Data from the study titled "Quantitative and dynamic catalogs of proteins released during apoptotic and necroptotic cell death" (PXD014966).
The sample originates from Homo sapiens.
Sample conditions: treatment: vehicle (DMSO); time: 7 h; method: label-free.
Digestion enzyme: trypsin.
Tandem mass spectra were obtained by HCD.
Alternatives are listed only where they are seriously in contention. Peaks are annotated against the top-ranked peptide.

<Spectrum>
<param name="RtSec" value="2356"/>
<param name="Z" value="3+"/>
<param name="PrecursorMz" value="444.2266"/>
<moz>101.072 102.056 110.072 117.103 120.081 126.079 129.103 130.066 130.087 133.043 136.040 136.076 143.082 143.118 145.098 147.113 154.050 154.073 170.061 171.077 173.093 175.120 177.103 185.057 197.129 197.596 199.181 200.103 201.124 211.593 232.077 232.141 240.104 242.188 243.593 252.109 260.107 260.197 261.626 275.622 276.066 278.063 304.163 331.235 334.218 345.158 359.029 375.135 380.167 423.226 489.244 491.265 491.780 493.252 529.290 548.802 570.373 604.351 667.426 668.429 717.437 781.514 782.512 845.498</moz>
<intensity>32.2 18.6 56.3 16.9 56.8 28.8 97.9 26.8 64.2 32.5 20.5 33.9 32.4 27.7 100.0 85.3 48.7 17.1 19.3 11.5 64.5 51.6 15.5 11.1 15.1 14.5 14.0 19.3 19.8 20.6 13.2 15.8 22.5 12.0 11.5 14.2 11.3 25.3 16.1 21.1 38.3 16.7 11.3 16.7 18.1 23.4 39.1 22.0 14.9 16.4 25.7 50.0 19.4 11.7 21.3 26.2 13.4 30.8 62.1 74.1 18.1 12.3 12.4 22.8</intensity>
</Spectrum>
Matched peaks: 147.113 y1 +K, 260.197 y2 +L, 331.235 y3 +A, 491.265 y4 +C[+57.0215], 604.351 y5 +I, 717.437 y6 +L, 845.498 y8 +GA, 491.780 y9 2+ +H, 548.802 y11 2+ +GG, 243.593 b5 2+, 129.103 y1-H2O, 130.087 y1-NH3, 242.188 y2-H2O, 171.077 b2-CH4SO, 252.109 int GGH, 345.158 int IC[+57.0215]A, 110.072 immonium H, 133.043 immonium C(cam)
Likeliest peptide: SM[+15.9949]GGHGALIC[+57.0215]ALK
Probability: 99%
Other contenders: none
Molecular formula: C55H95N17O17S2; Monoisotopic mass: 1329.6533 Da; Precursor error: +3.5 ppm; Share of listed intensity explained: 33%; Backbone bonds with an ion: 9 of 12; Source protein: S-formylglutathione hydrolase (ESD, P10768); Protein positions: 149-161; Species: Homo sapiens; Neutral mass: 1329.658 Da; Specificity: one end was not made by the enzyme; Residues the ladder does not order: S1-M2, G6-A7